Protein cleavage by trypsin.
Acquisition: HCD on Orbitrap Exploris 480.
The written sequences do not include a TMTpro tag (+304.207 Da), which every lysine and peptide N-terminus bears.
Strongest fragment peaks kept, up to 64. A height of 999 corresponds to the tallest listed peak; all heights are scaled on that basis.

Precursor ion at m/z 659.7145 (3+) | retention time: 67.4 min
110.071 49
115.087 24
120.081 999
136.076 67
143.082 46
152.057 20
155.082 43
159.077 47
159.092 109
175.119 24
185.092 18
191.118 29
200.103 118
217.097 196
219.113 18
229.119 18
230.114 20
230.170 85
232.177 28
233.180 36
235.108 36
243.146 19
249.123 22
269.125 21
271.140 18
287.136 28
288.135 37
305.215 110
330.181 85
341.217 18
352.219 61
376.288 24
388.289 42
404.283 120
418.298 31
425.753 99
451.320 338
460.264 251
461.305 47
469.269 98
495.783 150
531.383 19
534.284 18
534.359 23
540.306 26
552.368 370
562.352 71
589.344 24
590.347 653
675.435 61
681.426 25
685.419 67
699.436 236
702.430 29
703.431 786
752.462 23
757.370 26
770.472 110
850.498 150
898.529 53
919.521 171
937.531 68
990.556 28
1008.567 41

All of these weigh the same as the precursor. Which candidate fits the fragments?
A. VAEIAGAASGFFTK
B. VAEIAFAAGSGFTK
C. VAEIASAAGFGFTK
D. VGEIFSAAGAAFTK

It's D: VGEIFSAAGAAFTK. Matched fragment ions of the b and y series: 6 for A, 4 for B, 4 for C and 12 for D.

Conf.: 99%
What each peak is:
- int AA-CO, 115.087
- imm F, 120.081
- int AA, 143.082
- int SA, 159.077
- int AF-CO, 191.118
- int AAG, 200.103
- int FS-H2O, 217.097
- int AF, 219.113
- int SAA, 230.114
- int FS, 235.108
- int FT, 249.123
- int AAGA, 271.140
- int SAAG, 287.136
- whole tag, 305.215
- y3-H2O(2+), 341.217
- a1, 376.288
- b1, 404.283
- y1, 451.320
- b2, 461.305
- y2-H2O, 534.359
- y2, 552.368
- a3, 562.352
- b3, 590.347
- a4, 675.435
- y3-H2O, 681.426
- b4-H2O, 685.419
- y3, 699.436
- b4, 703.431
- y4-H2O, 752.462
- y4, 770.472
- b5, 850.498
- y6, 898.529
- b6-H2O, 919.521
- b6, 937.531
- b7-H2O, 990.556
- b7, 1008.567